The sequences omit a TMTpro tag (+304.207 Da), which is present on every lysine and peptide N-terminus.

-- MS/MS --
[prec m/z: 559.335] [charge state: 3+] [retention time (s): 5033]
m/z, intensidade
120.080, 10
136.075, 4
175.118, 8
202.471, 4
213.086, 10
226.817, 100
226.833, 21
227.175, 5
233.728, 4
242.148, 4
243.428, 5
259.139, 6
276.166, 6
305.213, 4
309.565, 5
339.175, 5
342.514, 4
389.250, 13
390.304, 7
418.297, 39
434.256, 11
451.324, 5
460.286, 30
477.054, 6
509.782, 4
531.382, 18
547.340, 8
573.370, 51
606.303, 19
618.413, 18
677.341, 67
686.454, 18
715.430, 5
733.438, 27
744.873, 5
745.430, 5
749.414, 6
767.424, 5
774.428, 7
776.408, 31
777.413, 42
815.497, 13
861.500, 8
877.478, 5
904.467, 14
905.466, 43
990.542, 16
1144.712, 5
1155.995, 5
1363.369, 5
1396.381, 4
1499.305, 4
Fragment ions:
mz,ion
175.118,y1
276.166,y2
389.250,y3
460.286,y4
573.370,y5
686.454,y6
815.497,y7
418.297,b1
531.382,b2
618.413,b3
733.438,b4
861.500,b5
990.542,b6
259.139,y2-NH3
715.430,b4-H2O
390.304,a1
305.213,cleaved tag
Possible peptides: {"ILSDQEILAITR": 0.99}
Formula: C68[13C]7H131N17[15N]2O23
Monoisotopic mass: 1674.9841 Da
Backbone bonds with an ion: 11 of 11
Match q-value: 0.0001
Taxon: Bdellovibrio bacteriovorus
Observed mass: 1674.983 Da
Residues whose order the peaks leave open: none

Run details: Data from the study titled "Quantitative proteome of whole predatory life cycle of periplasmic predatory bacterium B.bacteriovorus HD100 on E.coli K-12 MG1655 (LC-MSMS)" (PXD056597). The sample is from Bdellovibrio bacteriovorus HD100. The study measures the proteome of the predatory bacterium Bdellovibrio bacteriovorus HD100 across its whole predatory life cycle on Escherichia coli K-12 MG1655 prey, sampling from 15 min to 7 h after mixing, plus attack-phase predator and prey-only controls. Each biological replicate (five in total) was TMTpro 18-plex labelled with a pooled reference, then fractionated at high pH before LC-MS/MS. Conditions of this sample: strain: HD100 and K-12 MG1655; material: cell pellet; genotype: wild type; medium: Ca/HEPES buffer. Protease used: trypsin. Acquisition instrument: Orbitrap Fusion Lumos.